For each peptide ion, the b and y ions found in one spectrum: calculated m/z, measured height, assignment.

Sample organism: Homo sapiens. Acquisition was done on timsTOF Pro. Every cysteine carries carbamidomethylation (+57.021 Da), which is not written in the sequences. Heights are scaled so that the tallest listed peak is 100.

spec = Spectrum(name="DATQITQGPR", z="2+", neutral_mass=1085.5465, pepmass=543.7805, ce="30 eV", ions=[(558.299, 100.0, "y5"), (671.383, 94.3, "y6"), (457.252, 58.4, "y4"), (329.193, 29.3, "y3"), (900.490, 25.4, "y8"), (272.172, 23.2, "y2"), (799.442, 18.2, "y7"), (971.527, 15.0, "y9"), (529.262, 13.3, "b5")])

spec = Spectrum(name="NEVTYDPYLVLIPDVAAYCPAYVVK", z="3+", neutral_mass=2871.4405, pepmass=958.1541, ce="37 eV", ions=[(726.863, 100.0, "y13(2+)"), (783.405, 43.8, "y14(2+)"), (1141.571, 43.1, "y10"), (676.403, 42.8, "y6"), (819.352, 42.5, "b7"), (244.093, 41.8, "b2"), (1315.185, 41.1, "y23(2+)"), (1095.499, 39.8, "b9"), (1240.639, 37.8, "y11"), (343.161, 36.8, "b3"), (722.299, 36.8, "b6"), (999.497, 36.5, "y8"), (345.250, 30.8, "y3"), (1307.652, 25.1, "b11"), (571.289, 24.1, "y10(2+)"), (444.209, 22.7, "b4"), (1194.568, 22.7, "b10"), (1452.719, 22.7, "y13"), (1355.666, 22.4, "y12"), (1070.534, 20.4, "y9"), (836.433, 20.1, "y7"), (1420.736, 20.1, "b12"), (508.313, 19.1, "y4"), (982.415, 18.4, "b8"), (1565.803, 4.3, "y14")])

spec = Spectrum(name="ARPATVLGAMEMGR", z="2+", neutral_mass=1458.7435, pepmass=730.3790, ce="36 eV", ions=[(766.457, 100.0, "b8"), (694.301, 89.3, "y6"), (1097.577, 88.1, "b11"), (751.323, 70.2, "y7"), (709.436, 69.0, "b7"), (1232.613, 40.5, "y12")])

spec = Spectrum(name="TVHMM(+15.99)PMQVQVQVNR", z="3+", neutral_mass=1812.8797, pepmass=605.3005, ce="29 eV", ions=[(615.357, 100.0, "y5"), (388.230, 81.2, "y3"), (1071.478, 74.6, "b9"), (743.416, 71.9, "y6"), (536.243, 69.2, "b9(2+)"), (600.272, 63.8, "b10(2+)"), (738.860, 63.8, "y12(2+)"), (844.351, 62.1, "b7"), (289.162, 60.7, "y2"), (842.484, 58.1, "y7"), (599.822, 56.7, "y10(2+)"), (516.289, 54.9, "y4"), (713.311, 46.0, "b6"), (357.159, 45.5, "b6(2+)"), (486.709, 44.7, "b8(2+)"), (616.258, 42.0, "b5"), (338.182, 41.5, "b3"), (970.543, 32.6, "y8"), (972.410, 29.5, "b8"), (1199.537, 22.3, "b10"), (469.223, 20.1, "b4"), (649.806, 4.0, "b11(2+)"), (1101.583, 4.0, "y9")])

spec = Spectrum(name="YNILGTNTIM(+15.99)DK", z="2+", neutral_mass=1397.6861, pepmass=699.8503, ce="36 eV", ions=[(522.259, 100.0, "y4"), (737.350, 78.5, "y6"), (278.114, 76.8, "b2"), (895.419, 63.0, "y8"), (561.303, 44.8, "b5"), (504.282, 43.1, "b4"), (391.198, 42.0, "b3"), (838.398, 40.9, "y7"), (623.307, 31.5, "y5"), (1008.503, 16.0, "y9"), (1121.587, 14.4, "y10")])